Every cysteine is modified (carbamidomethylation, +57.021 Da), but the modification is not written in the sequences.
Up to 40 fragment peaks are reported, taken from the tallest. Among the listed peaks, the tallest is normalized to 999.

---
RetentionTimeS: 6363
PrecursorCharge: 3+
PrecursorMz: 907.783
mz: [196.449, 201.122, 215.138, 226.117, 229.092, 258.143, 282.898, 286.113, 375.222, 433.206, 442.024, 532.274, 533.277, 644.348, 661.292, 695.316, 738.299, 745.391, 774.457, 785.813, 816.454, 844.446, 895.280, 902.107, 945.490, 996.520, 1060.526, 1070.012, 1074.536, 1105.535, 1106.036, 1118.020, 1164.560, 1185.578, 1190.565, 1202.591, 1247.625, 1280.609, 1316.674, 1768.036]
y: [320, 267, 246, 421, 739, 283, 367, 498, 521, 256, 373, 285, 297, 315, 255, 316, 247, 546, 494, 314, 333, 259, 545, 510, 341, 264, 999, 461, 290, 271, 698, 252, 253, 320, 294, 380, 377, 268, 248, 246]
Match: NNGLLAHESEVNQLQEEGDRLVEK (confidence 90%)
Modified residues: none | Molecular formula: C113H185N35O43 | Intensity explained: 42% | Bond coverage: 10 of 23 | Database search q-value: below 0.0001 | Protein match: Envoplakin-like (LOC115575925, A0A671U1Y1) | Organism: Sparus aurata | Neutral mass: 2720.327 Da
Peak assignments:
ion	m/z
y3	375.222
y7	816.454
y8	945.490
y9	1074.536
y10	1202.591
y18++	1070.012
y19++	1105.535
b2	229.092
b3	286.113
b11	1164.560
y2-H2O	258.143
y10-NH3	1185.578
b13-NH3++	695.316
parent-NH3+++	902.107
y19++ isotope	1106.036

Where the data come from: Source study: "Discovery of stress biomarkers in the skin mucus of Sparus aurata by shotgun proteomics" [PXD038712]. The sample was sourced from Sparus aurata. Experimental condition: material: skin mucus; treatment: repeated net-handling. The peptides come from proteins digested with trypsin. Mass spectrometer: Q Exactive.